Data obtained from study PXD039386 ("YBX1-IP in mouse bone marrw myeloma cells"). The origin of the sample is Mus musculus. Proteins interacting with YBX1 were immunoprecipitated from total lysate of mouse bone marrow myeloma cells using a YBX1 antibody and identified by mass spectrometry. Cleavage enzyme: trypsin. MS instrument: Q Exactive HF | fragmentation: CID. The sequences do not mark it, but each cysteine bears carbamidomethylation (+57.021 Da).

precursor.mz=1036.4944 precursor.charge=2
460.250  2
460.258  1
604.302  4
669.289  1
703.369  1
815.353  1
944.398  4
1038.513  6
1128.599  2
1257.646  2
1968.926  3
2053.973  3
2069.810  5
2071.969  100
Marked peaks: 460.250 y(4), 604.302 y(6), 669.289 b(7)-H2O, 703.369 y(7), 815.353 b(8), 944.398 b(9), 1128.599 y(11), 1257.646 y(12)
Match: SEGVQDAQEPQSLVGSPSTR
Estimated probability: 90%
Modifications: none
Chemical formula: C84H138N26O35
Calculated monoisotopic mass: 2070.9818 Da
Precursor mass error: -3.6 ppm
Share of listed intensity explained: 13%
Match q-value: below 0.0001
Order not fixed by the main ion series: S1-Q8, P10-L13, G15-S16, P17-R20